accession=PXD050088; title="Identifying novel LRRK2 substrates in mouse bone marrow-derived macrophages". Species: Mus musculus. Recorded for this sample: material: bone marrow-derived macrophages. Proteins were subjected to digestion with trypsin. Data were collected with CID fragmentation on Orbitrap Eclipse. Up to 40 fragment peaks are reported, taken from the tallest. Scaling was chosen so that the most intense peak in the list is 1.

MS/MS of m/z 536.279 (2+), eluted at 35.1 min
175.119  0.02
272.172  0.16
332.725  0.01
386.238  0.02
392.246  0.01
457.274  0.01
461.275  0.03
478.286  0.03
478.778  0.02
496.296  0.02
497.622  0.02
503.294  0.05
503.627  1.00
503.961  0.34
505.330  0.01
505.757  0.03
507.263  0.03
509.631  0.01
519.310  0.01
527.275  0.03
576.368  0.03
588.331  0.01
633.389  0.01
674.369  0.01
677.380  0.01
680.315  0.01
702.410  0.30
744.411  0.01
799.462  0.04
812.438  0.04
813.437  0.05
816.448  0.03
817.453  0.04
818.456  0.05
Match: [TMTpro]-SLAGS[Phospho]PR
Confidence: 99%
Other candidates: none found
Mods: a TMTpro tag on the N-terminus and phosphorylation on S5; Elemental formula: C36[13C]7H76N11[15N]2O16P; Intensity explained: 25%; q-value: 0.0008; Protein: B-cell lymphoma 6 protein homolog (Bcl6, P41183); Position in protein: 454-460; Protein's organism: Mus musculus
Fragment assignments: y1 (175.119), y2 (272.172), b1 (392.246), b2 (505.330), prec-H2O^2+ (527.275), b3 (576.368), b4 (633.389), y6 (680.315), b5-H3PO4 (702.410), b6-H3PO4 (799.462)